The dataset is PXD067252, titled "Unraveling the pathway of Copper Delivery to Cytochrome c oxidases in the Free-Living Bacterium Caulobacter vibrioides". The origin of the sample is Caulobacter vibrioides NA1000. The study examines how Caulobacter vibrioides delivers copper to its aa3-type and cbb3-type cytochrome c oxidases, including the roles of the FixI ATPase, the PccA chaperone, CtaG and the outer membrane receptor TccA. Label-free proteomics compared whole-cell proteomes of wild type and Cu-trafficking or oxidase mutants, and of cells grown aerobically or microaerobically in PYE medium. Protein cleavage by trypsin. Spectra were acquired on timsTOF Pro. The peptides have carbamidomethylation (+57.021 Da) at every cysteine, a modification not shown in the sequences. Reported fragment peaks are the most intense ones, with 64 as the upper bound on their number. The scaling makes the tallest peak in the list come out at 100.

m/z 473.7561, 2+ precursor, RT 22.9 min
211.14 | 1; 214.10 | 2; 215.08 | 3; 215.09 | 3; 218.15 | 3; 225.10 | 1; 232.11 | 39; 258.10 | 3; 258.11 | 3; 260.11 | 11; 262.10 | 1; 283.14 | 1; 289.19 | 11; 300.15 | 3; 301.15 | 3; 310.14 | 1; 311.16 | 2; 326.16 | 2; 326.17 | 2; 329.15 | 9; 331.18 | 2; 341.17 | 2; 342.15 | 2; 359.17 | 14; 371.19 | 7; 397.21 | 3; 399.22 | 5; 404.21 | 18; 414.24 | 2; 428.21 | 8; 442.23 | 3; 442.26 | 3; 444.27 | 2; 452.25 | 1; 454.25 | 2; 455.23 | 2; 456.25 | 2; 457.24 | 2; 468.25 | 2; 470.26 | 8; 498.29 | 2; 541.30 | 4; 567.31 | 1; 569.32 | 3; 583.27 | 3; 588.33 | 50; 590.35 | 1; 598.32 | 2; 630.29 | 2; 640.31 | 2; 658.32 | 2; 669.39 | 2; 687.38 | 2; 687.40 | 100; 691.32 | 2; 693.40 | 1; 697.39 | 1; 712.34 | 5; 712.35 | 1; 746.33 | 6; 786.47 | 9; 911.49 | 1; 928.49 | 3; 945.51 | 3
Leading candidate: CVVIADAAK - 99%
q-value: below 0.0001
Organism: Caulobacter vibrioides
Order not shown by the fragments: I4-A5, A8-K9
Annotated peaks: {"y7": 687.40, "y6": 588.33, "a2": 232.11, "y4": 404.21, "b3": 359.17, "y3": 289.19, "b2": 260.11, "y8": 786.47, "ADAA internal": 329.15, "IADA internal": 371.19, "VIAD internal": 399.22, "IAD internal": 300.15, "ADA internal": 258.11, "y2": 218.15, "y5-H2O": 457.24, "b6-H2O": 640.31, "b6": 658.32, "b4-H2O": 454.25, "y7-H2O": 669.39, "a3": 331.18}